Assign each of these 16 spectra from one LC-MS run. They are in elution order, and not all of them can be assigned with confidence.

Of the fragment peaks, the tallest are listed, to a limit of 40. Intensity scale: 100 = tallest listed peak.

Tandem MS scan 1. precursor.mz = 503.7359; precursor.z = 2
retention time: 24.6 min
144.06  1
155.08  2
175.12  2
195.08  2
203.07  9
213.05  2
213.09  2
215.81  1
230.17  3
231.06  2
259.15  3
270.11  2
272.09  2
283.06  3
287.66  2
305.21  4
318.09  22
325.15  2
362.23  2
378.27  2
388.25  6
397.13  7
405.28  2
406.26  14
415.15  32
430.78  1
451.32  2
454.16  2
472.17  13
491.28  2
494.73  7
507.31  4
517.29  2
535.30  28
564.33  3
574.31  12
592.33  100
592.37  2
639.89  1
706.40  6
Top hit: (+304.21)-TEGPDS(-18.01)D
Posterior probability: 0.80
Alternatives: (+304.21)-TEGPDSD(-18.01) (prob. 0.05)
The peaks do not settle the modification site.
Source protein: Cellular tumor antigen p53 (TP53, P04637)
Matched peaks for the first candidate: [(203.07, "y2"), (318.09, "y3"), (415.15, "y4"), (472.17, "y5"), (406.26, "b1"), (535.30, "b2"), (592.33, "b3"), (397.13, "y4-H2O"), (454.16, "y5-H2O"), (517.29, "b2-H2O"), (574.31, "b3-H2O"), (378.27, "a1"), (507.31, "a2"), (564.33, "a3"), (494.73, "parent-H2O 2+"), (155.08, "int. GP"), (213.09, "int. PD"), (270.11, "int. GPD"), (305.21, "intact tag")]

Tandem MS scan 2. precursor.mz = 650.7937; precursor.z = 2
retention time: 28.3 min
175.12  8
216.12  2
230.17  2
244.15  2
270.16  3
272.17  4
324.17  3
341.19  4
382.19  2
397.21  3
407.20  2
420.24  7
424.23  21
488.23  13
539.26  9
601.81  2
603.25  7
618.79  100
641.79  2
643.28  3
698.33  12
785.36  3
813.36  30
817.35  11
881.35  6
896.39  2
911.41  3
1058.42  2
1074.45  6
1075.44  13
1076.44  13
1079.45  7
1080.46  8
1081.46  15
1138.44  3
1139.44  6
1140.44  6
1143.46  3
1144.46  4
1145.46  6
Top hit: (+304.21)-DYDDM(+15.99)S(-18.01)PR
Posterior probability: 0.90
Precursor mass error: +0.2 ppm | Source protein: Heterogeneous nuclear ribonucleoprotein K (HNRNPK, P61978)
Matched peaks: [(175.12, "y1"), (272.17, "y2"), (341.19, "y3"), (488.23, "y4"), (603.25, "y5"), (881.35, "y7"), (420.24, "b1"), (698.33, "b3"), (813.36, "b4"), (324.17, "y3-NH3"), (424.23, "y4-CH4SO"), (539.26, "y5-CH4SO"), (817.35, "y7-CH4SO"), (896.39, "b5-CH4SO"), (785.36, "a4"), (618.79, "parent-CH4SO 2+"), (641.79, "parent-H2O 2+")]

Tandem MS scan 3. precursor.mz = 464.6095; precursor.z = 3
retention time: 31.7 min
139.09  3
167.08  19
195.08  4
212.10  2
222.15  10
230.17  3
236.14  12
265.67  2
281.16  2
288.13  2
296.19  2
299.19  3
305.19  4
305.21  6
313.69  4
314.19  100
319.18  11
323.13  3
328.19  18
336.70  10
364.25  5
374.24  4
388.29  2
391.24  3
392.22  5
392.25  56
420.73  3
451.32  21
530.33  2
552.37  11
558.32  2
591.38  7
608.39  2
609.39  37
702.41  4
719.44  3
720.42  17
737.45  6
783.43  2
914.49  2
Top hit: (+304.21)-SPS(-18.01)PQGTK(+304.21)
Posterior probability: 0.85
Precursor mass error: +0.1 ppm | Source protein: Proline-rich protein 12 (PRR12, Q9ULL5)
Matched peaks: [(451.32, "y1"), (552.37, "y2"), (609.39, "y3"), (737.45, "y4"), (392.25, "b1"), (558.32, "b3"), (783.43, "b5"), (591.38, "y3-H2O"), (296.19, "y3-H2O 2+"), (719.44, "y4-H2O"), (720.42, "y4-NH3"), (364.25, "a1"), (530.33, "a3"), (139.09, "int. PS(-18.01)-CO"), (167.08, "int. PS(-18.01)"), (305.21, "intact tag")]

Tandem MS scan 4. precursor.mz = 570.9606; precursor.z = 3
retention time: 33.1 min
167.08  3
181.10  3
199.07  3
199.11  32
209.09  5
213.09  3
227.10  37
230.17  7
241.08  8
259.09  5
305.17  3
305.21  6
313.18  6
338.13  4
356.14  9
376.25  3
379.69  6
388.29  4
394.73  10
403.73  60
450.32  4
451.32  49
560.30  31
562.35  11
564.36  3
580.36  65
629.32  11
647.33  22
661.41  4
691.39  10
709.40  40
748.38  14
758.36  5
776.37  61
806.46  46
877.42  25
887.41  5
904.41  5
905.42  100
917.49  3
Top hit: (+304.21)-AS(-18.01)DSEEPEEK(+304.21)
Posterior probability: 0.70
Alternatives: (+304.21)-ASDS(-18.01)EEPEEK(+304.21) (prob. 0.10); (+304.21)-ASD(-18.01)SEEPEEK(+304.21) (prob. 0.05)
The peaks do not settle the modification site.
Source protein: Endoplasmic reticulum junction formation protein lunapark (LNPK, Q9C0E8)
Matched peaks for the first candidate: [(451.32, "y1"), (580.36, "y2"), (709.40, "y3"), (806.46, "y4"), (403.73, "y4 2+"), (376.25, "b1"), (560.30, "b3"), (647.33, "b4"), (776.37, "b5"), (905.42, "b6"), (562.35, "y2-H2O"), (691.39, "y3-H2O"), (394.73, "y4-H2O 2+"), (917.49, "y5-H2O"), (629.32, "b4-H2O"), (758.36, "b5-H2O"), (887.41, "b6-H2O"), (748.38, "a5"), (877.42, "a6"), (199.11, "int. EP-CO"), (209.09, "int. EP-H2O"), (227.10, "int. EP"), (241.08, "int. EE-H2O"), (259.09, "int. EE"), (338.13, "int. EEP-H2O"), (356.14, "int. EEP"), (305.21, "intact tag")]

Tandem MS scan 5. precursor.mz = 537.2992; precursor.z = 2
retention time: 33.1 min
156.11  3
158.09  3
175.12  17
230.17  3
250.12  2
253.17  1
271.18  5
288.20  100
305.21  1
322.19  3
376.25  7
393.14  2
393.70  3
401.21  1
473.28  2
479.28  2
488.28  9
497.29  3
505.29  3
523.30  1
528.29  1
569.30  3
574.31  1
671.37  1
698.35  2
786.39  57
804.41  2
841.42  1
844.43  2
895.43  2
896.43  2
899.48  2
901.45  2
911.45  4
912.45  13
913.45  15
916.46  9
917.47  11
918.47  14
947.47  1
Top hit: (+304.21)-AES(-18.01)PDLR
Posterior probability: 0.85
Precursor mass error: +0.1 ppm | Source protein: Pre-mRNA 3'-end-processing factor FIP1 (FIP1L1, Q6UN15)
Matched peaks: [(175.12, "y1"), (288.20, "y2"), (569.30, "y5"), (698.35, "y6"), (376.25, "b1"), (505.29, "b2"), (574.31, "b3"), (671.37, "b4"), (786.39, "b5"), (899.48, "b6"), (158.09, "y1-NH3"), (271.18, "y2-NH3"), (528.29, "parent-H2O 2+"), (305.21, "intact tag")]

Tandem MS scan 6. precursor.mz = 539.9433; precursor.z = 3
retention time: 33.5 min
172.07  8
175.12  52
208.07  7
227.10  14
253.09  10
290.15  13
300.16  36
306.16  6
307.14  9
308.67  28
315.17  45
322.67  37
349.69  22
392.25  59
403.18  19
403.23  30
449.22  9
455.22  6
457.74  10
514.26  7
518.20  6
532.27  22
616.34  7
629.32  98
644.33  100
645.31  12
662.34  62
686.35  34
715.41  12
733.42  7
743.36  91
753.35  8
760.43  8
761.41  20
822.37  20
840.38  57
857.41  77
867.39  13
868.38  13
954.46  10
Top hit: (+304.21)-SS(-18.01)SNVNGGPELDR
Posterior probability: 0.45
Alternatives: (+304.21)-SSS(-18.01)NVNGGPELDR (prob. 0.45)
The peaks do not settle the modification site.
Source protein: Serine/threonine-protein kinase DCLK2 (DCLK2, Q8N568)
Matched peaks for the first candidate: [(175.12, "y1"), (290.15, "y2"), (403.23, "y3"), (532.27, "y4"), (629.32, "y5"), (315.17, "y5 2+"), (686.35, "y6"), (743.36, "y7"), (857.41, "y8"), (392.25, "b1"), (662.34, "b4"), (761.41, "b5"), (514.26, "y4-H2O"), (306.16, "y5-H2O 2+"), (840.38, "y8-NH3"), (644.33, "b4-H2O"), (645.31, "b4-NH3"), (733.42, "a5"), (172.07, "int. NG"), (227.10, "int. PE")]

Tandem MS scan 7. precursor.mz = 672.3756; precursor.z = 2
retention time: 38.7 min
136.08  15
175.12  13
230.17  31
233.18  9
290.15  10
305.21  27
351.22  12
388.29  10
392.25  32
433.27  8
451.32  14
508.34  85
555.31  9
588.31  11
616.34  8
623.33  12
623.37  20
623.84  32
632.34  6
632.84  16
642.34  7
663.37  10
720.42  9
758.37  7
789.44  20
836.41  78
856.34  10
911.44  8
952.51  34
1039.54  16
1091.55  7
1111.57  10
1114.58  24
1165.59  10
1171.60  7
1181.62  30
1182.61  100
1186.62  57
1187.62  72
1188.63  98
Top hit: (+304.21)-SYS(-18.01)PDGK(+304.21)
Posterior probability: 0.90
Precursor mass error: -0.9 ppm | Source protein: Matrin-3 (MATR3, P43243)
Matched peaks: [(451.32, "y1"), (508.34, "y2"), (623.37, "y3"), (720.42, "y4"), (789.44, "y5"), (952.51, "y6"), (392.25, "b1"), (555.31, "b2"), (836.41, "b5"), (663.37, "parent-H2O 2+"), (136.08, "Y immonium"), (305.21, "intact tag")]

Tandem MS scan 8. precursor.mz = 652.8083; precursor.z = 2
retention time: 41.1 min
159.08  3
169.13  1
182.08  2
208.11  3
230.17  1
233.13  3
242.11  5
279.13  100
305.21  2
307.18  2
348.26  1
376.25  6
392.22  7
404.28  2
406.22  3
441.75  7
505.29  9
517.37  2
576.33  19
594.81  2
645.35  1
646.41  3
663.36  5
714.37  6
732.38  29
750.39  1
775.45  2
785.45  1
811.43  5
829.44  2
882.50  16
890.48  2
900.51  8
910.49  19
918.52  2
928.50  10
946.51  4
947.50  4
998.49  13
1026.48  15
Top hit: (+304.21)-AEASS(+79.97)PVPY
Posterior probability: 0.99
Precursor mass error: -0.1 ppm | Source protein: Tight junction protein 1 (TJP1, Q07157)
Matched peaks: [(182.08, "y1"), (279.13, "y2"), (376.25, "b1"), (505.29, "b2"), (576.33, "b3"), (663.36, "b4"), (1026.48, "b7"), (645.35, "b4-H2O"), (732.38, "b5-H3PO4"), (829.44, "b6-H3PO4"), (928.50, "b7-H3PO4"), (348.26, "a1"), (998.49, "a7"), (159.08, "int. AS"), (305.21, "intact tag")]

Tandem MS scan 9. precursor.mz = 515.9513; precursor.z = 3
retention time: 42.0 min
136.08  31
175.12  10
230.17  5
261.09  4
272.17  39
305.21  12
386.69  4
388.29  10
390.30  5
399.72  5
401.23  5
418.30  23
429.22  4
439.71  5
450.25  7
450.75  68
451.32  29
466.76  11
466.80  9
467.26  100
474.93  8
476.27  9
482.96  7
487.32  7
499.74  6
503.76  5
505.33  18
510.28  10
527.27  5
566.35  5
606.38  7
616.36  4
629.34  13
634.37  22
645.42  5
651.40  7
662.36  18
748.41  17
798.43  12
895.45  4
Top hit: (+304.21)-ISENYS(-18.01)DK(+304.21)
Posterior probability: 0.90
Precursor mass error: -0.7 ppm | Source protein: Electrogenic sodium bicarbonate cotransporter 1 (SLC4A4, Q9Y6R1)
Matched peaks: [(451.32, "y1"), (566.35, "y2"), (798.43, "y4"), (399.72, "y4 2+"), (418.30, "b1"), (505.33, "b2"), (634.37, "b3"), (748.41, "b4"), (895.45, "y5-NH3"), (487.32, "b2-H2O"), (616.36, "b3-H2O"), (390.30, "a1"), (606.38, "a3"), (510.28, "parent-NH3 3+"), (136.08, "Y immonium"), (305.21, "intact tag")]

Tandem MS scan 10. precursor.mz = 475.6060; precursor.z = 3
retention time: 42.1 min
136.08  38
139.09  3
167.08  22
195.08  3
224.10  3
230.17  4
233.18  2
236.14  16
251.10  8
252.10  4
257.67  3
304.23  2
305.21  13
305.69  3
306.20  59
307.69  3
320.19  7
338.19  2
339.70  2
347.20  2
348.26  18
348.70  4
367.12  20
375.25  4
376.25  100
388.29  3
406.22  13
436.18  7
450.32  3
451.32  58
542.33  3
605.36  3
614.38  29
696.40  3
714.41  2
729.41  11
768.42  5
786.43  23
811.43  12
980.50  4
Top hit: (+304.21)-APS(-18.01)PGDYK(+304.21)
Posterior probability: 0.85
Precursor mass error: +0.4 ppm | Source protein: Protein AF-17 (MLLT6, P55198)
Matched peaks: [(451.32, "y1"), (614.38, "y2"), (307.69, "y2 2+"), (729.41, "y3"), (786.43, "y4"), (376.25, "b1"), (542.33, "b3"), (696.40, "b5"), (811.43, "b6"), (768.42, "y4-H2O"), (348.26, "a1"), (139.09, "int. PS(-18.01)-CO"), (167.08, "int. PS(-18.01)"), (224.10, "int. S(-18.01)PG"), (436.18, "int. PS(-18.01)PGD"), (136.08, "Y immonium"), (305.21, "intact tag")]

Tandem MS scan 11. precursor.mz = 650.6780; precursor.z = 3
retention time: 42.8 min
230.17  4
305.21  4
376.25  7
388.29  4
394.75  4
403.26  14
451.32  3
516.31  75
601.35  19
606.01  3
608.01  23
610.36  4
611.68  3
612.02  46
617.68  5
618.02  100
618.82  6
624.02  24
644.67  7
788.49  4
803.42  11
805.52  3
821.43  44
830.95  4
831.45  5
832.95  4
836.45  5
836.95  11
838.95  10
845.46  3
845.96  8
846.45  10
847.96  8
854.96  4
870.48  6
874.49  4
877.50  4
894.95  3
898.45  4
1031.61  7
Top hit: (+304.21)-ASSTST(+79.97)PEPTRK(+304.21)
Posterior probability: 0.25
Alternatives: (+304.21)-ASS(+79.97)TSTPEPTRK(+304.21) (prob. 0.10); (+304.21)-AS(+79.97)STSTPEPTRK(+304.21) (prob. 0.05); (+304.21)-ASSTS(+79.97)TPEPTRK(+304.21) (prob. 0.05)
The peaks do not settle the modification site.
Matched peaks for the first candidate: [(451.32, "y1"), (805.52, "y4"), (403.26, "y4 2+"), (1031.61, "y6"), (516.31, "y6 2+"), (376.25, "b1"), (788.49, "y4-NH3"), (394.75, "y4-NH3 2+"), (601.35, "y8-H3PO4 2+"), (821.43, "b6-H3PO4"), (618.02, "parent-H3PO4 3+"), (644.67, "parent-H2O 3+"), (305.21, "intact tag")]

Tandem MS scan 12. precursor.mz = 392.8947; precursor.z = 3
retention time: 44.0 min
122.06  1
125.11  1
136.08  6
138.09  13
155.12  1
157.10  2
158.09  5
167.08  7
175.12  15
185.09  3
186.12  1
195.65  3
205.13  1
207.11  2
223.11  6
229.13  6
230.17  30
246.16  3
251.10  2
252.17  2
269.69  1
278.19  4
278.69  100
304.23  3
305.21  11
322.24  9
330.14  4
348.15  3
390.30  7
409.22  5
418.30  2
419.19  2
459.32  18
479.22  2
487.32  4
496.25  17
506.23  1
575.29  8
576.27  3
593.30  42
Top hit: (+304.21)-IS(-18.01)PPSYAR
Posterior probability: 0.90
Precursor mass error: -0.1 ppm | Source protein: CLK4-associating serine/arginine rich protein (CLASRP, Q8N2M8)
Matched peaks: [(175.12, "y1"), (246.16, "y2"), (409.22, "y3"), (496.25, "y4"), (593.30, "y5"), (418.30, "b1"), (487.32, "b2"), (158.09, "y1-NH3"), (229.13, "y2-NH3"), (479.22, "y4-NH3"), (575.29, "y5-H2O"), (576.27, "y5-NH3"), (390.30, "a1"), (459.32, "a2"), (330.14, "int. PSY-H2O"), (348.15, "int. PSY"), (419.19, "int. PSYA"), (136.08, "Y immonium"), (305.21, "intact tag")]

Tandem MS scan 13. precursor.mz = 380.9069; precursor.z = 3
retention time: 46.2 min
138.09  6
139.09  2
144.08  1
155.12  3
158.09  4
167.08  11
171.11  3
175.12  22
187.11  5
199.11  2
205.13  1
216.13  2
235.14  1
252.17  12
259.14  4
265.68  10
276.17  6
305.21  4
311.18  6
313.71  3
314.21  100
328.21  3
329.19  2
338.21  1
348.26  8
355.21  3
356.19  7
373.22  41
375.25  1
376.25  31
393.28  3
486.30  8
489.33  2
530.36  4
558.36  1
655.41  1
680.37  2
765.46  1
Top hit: (+304.21)-ALS(-18.01)PLPTR
Posterior probability: 0.90
Precursor mass error: +0.1 ppm | Source protein: Pleckstrin homology-like domain family B member 1 (PHLDB1, Q86UU1)
Matched peaks: [(175.12, "y1"), (276.17, "y2"), (373.22, "y3"), (187.11, "y3 2+"), (486.30, "y4"), (765.46, "y7"), (376.25, "b1"), (489.33, "b2"), (558.36, "b3"), (655.41, "b4"), (158.09, "y1-NH3"), (259.14, "y2-NH3"), (355.21, "y3-H2O"), (356.19, "y3-NH3"), (235.14, "y4-NH3 2+"), (348.26, "a1"), (530.36, "a3"), (139.09, "int. S(-18.01)P-CO"), (167.08, "int. S(-18.01)P"), (171.11, "int. PT-CO"), (199.11, "int. PT"), (305.21, "intact tag")]

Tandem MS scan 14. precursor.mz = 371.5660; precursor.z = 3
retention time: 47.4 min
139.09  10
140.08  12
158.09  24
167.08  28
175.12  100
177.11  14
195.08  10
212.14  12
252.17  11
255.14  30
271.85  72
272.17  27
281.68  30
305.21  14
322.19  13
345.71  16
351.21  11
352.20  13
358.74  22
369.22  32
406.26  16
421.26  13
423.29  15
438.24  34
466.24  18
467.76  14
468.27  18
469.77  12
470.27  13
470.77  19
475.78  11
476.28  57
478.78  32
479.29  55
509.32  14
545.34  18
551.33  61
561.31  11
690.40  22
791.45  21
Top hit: (+304.21)-TRLS(-18.01)PPR
Posterior probability: 0.90
Precursor mass error: -2.2 ppm | Source protein: RNA-binding protein 14 (RBM14, Q96PK6)
Matched peaks: [(175.12, "y1"), (272.17, "y2"), (369.22, "y3"), (438.24, "y4"), (551.33, "y5"), (406.26, "b1"), (281.68, "b2 2+"), (421.26, "b5 2+"), (158.09, "y1-NH3"), (255.14, "y2-NH3"), (351.21, "y3-H2O"), (352.20, "y3-NH3"), (690.40, "y6-NH3"), (345.71, "y6-NH3 2+"), (545.34, "b2-NH3"), (139.09, "int. S(-18.01)P-CO"), (167.08, "int. S(-18.01)P"), (305.21, "intact tag")]

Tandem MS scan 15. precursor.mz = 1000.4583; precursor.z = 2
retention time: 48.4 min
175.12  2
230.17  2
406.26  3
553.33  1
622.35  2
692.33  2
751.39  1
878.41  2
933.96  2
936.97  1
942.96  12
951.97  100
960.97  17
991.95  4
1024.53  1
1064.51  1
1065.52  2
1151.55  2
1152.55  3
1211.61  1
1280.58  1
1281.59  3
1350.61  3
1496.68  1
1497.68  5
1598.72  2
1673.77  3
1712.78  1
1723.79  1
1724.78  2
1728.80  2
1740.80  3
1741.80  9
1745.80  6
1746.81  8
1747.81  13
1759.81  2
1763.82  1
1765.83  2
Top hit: (+304.21)-TFS(+79.97)ESSVWSQQSSR
Posterior probability: 0.90
Precursor mass error: +0.6 ppm | Source protein: ATP-binding cassette sub-family C member 4 (ABCC4, O15439)
Matched peaks: [(175.12, "y1"), (692.33, "y6"), (878.41, "y7"), (1064.51, "y9"), (1151.55, "y10"), (1280.58, "y11"), (406.26, "b1"), (553.33, "b2"), (1496.68, "y13-H3PO4"), (622.35, "b3-H3PO4"), (751.39, "b4-H3PO4"), (1024.53, "b7-H3PO4"), (991.95, "parent-NH3 2+"), (1065.52, "y9 isotope")]

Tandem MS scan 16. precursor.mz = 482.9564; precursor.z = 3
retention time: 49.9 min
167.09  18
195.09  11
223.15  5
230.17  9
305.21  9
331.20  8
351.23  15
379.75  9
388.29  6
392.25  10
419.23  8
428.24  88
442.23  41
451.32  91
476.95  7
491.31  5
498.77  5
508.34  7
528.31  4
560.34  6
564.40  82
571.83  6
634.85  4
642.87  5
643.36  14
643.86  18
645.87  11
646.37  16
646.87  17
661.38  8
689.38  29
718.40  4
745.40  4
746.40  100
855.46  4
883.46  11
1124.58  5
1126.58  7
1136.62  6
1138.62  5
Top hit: (+304.21)-SVS(-18.01)EGHLK(+304.21)
Posterior probability: 0.85
Precursor mass error: -1.0 ppm | Source protein: Glial fibrillary acidic protein (GFAP, P14136)
Matched peaks: [(451.32, "y1"), (564.40, "y2"), (351.23, "y3 2+"), (379.75, "y4 2+"), (528.31, "y7 2+"), (392.25, "b1"), (491.31, "b2"), (560.34, "b3"), (689.38, "b4"), (746.40, "b5"), (883.46, "b6"), (442.23, "b6 2+"), (498.77, "b7 2+"), (661.38, "a4"), (718.40, "a5"), (855.46, "a6"), (476.95, "parent-H2O 3+"), (167.09, "int. GH-CO"), (195.09, "int. GH"), (305.21, "intact tag")]

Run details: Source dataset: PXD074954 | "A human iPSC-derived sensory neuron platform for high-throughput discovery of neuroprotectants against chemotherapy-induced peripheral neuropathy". The sample is from Homo sapiens. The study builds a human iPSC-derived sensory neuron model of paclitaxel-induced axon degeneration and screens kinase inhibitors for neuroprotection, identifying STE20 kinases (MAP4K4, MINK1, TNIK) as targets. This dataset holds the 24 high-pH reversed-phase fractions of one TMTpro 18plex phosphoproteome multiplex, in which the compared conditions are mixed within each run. Experimental condition: run type: fraction series; extract: Fe-NTA phosphopeptide enrichment; fraction: 18. Proteins were subjected to digestion with trypsin. MS instrument: Orbitrap Ascend | fragmentation: HCD.